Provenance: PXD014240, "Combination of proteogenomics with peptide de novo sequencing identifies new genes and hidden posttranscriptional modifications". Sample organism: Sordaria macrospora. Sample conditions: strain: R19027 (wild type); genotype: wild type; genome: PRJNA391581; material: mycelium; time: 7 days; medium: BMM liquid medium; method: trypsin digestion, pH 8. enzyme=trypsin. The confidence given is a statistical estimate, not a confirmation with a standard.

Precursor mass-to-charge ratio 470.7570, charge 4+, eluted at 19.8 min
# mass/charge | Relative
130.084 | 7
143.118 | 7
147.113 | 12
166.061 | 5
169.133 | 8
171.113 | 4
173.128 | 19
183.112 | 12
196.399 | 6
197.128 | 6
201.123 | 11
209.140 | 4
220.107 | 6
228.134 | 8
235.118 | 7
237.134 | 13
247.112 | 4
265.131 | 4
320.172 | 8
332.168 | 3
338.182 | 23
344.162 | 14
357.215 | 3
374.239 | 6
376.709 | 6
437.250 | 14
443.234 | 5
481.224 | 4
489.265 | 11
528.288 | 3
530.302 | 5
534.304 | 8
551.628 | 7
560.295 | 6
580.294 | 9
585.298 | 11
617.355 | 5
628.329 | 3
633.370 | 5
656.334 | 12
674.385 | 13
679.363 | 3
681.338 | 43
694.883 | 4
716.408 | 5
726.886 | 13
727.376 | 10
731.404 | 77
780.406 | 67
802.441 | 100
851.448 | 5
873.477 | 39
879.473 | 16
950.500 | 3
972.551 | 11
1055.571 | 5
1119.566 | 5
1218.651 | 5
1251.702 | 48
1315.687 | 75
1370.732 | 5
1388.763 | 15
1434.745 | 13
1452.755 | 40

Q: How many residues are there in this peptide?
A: Length: 19 residues.

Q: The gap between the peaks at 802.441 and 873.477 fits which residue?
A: Gap of 71.036 observed, consistent with residue mass 71.037 for alanine (A).

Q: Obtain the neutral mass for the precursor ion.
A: The calculation (m/z − 1.00728) × 4 returns 1878.999 Da.

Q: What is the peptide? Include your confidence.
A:
* GAVTVHPVM(ox)VAAGGKDQVK 0.99

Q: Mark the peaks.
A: {"y1-NH3+": 130.084, "internal AV-CO": 143.118, "y1+": 147.113, "internal PV-CO": 169.133, "internal AV": 171.113, "internal VT-CO": 173.128, "internal VT-H2O": 183.112, "internal PV": 197.128, "internal VT": 201.123, "internal VH-CO": 209.140, "b3+": 228.134, "internal HP": 235.118, "internal VH": 237.134, "internal VM(ox)": 247.112, "internal TVH-H2O": 320.172, "internal TVH": 338.182, "internal PVM(ox)": 344.162, "y3-NH3+": 357.215, "y3+": 374.239, "y9++": 437.250, "internal PVM(ox)V": 443.234, "internal HPVM(ox)": 481.224, "y4+": 489.265, "y16+++": 551.628, "y11++": 560.295, "y5+": 617.355, "y6+": 674.385, "y14-CH4SO++": 694.883, "y14++": 726.886, "y7+": 731.404, "y8+": 802.441, "y9+": 873.477, "y10+": 972.551, "y11+": 1119.566, "y12+": 1218.651, "y13-CH4SO+": 1251.702, "y13+": 1315.687, "y14-CH4SO+": 1388.763, "y14-H2O+": 1434.745, "y14+": 1452.755}